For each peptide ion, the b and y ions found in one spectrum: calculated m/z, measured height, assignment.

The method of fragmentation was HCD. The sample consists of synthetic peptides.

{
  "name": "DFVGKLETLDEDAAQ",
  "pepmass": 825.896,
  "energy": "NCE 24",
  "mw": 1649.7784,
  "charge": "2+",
  "Mz": [147.08,218.11,263.10,289.15,362.17,404.18,419.19,533.22,547.29,559.79,624.31,648.25,660.37,681.82,694.85,717.34,752.86,761.33,768.38,789.41,862.38,890.46,991.42,1003.55,1104.51,1118.57,1232.60,1247.62,1289.62,1362.64,1388.69,1433.68,1504.72],
  "height": [100,70,33,11,15,8,3,6,5,2,4,14,12,32,9,22,7,5,1,27,10,9,2,23,2,10,1,7,11,12,2,25,36],
  "assignment": ["y1","y2","b2","y3","b3","y4","b4","y5","b5","b10(2+)","b11(2+)","y6","b6","b12(2+)","y13(2+)","b13(2+)","b14(2+)","y7","y14(2+)","b7","y8","b8","y9","b9","y10","b10","y11","b11","y12","b12","y13","b13","b14"]
}

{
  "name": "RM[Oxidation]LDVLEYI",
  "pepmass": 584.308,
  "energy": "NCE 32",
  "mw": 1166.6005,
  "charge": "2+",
  "Mz": [132.10,295.17,437.23,532.25,631.32,744.41,873.45,1036.51],
  "height": [18,41,2,14,35,33,100,12],
  "assignment": ["y1","y2","b7(2+)","b4","b5","b6","b7","b8"]
}

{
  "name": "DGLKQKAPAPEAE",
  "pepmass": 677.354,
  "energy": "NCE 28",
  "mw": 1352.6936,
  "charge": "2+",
  "Mz": [148.06,173.06,219.10,286.14,348.14,414.23,419.74,445.19,455.26,503.79,516.23,534.79,542.29,568.31,591.33,603.83,613.28,619.84,670.39,684.32,741.43,812.41,838.48,909.52,940.47,1006.57,1068.57,1135.61],
  "height": [6,2,12,6,2,5,3,100,5,9,6,20,15,42,5,47,33,40,11,18,30,15,5,57,19,1,10,3],
  "assignment": ["y1","b2","y2","b3","y3","b4","b8(2+)","y4","b9(2+)","b10(2+)","y5","y10(2+)","b5","b11(2+)","y11(2+)","b12(2+)","y6","y12(2+)","b6","y7","b7","y8","b8","b9","y9","b10","y10","b11"]
}

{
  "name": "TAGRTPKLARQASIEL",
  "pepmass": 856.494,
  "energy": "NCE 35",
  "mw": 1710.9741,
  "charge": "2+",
  "Mz": [132.10,173.09,386.21,487.26,526.82,669.88,712.41,726.43,790.95,805.97,887.49,1000.58,1225.73,1326.77],
  "height": [45,19,62,19,43,21,27,13,76,11,16,16,100,39],
  "assignment": ["y1","b2","b4","b5","b10(2+)","b13(2+)","b7","b14(2+)","b15(2+)","y15(2+)","y8","y9","y11","y12"]
}

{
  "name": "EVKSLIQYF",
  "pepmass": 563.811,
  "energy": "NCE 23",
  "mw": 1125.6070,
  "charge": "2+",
  "Mz": [166.09,229.12,329.15,335.71,357.21,399.74,444.25,449.76,457.21,481.27,557.33,570.29,670.41,770.41,798.47,898.50,961.54,997.57],
  "height": [55,6,100,1,2,18,1,2,21,18,6,3,21,2,77,15,25,1],
  "assignment": ["y1","b2","y2","b6(2+)","b3","b7(2+)","b4","y7(2+)","y3","b8(2+)","b5","y4","b6","y6","b7","y7","b8","y8"]
}

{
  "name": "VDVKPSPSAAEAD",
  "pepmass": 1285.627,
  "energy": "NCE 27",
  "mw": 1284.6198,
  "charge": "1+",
  "Mz": [539.32,626.35,660.28,810.44,844.37,881.47,952.51,972.46,1071.53,1081.55,1152.59],
  "height": [4,10,23,5,87,8,9,14,100,14,13],
  "assignment": ["b5","b6","y7","b8","y9","b9","b10","y10","y11","b11","b12"]
}